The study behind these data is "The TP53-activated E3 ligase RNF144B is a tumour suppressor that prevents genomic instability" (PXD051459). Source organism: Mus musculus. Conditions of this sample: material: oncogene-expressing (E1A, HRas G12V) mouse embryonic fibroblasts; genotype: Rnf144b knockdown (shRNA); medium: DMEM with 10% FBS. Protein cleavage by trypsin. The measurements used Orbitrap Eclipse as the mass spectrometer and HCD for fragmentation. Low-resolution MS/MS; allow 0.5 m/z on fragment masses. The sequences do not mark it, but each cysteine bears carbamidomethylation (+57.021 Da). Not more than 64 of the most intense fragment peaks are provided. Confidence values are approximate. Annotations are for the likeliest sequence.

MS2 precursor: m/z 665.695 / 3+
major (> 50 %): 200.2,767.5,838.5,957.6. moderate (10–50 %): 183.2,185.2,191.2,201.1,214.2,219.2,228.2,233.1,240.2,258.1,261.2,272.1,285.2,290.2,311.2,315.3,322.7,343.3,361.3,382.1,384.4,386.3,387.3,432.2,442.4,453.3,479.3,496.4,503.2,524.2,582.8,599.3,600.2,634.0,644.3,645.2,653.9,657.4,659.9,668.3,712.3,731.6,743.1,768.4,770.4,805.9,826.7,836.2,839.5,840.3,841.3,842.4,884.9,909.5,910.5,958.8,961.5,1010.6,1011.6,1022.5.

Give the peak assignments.
315.3 is y3 +PAK, 386.3 is y4 +A, 599.3 is y7 +AAA, 767.5 is y9 +PA, 384.4 is y9++, 838.5 is y10 +A, 909.5 is y11 +A, 1010.6 is y12 +T, 219.2 is b2 +AF, 290.2 is b3 +A, 361.3 is b4 +A, 432.2 is b5 +A, 503.2 is b6 +A, 200.2 is y2-H2O, 343.3 is b4-H2O, 191.2 is a2, 659.9 is p-H2O+++, 768.4 is y9 M+1, 839.5 is y10 M+1, 910.5 is y11 M+1, 1011.6 is y12 M+1

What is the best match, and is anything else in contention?
AFAAAAPAAAATTAAPAAAAAPAK
Estimated probability: 99%

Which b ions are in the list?
b2, b3, b4, b5 and b6.

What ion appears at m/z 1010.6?
m/z 1010.6 = y12; the last 12 residues (TAAPAAAAAPAK), charge 1+.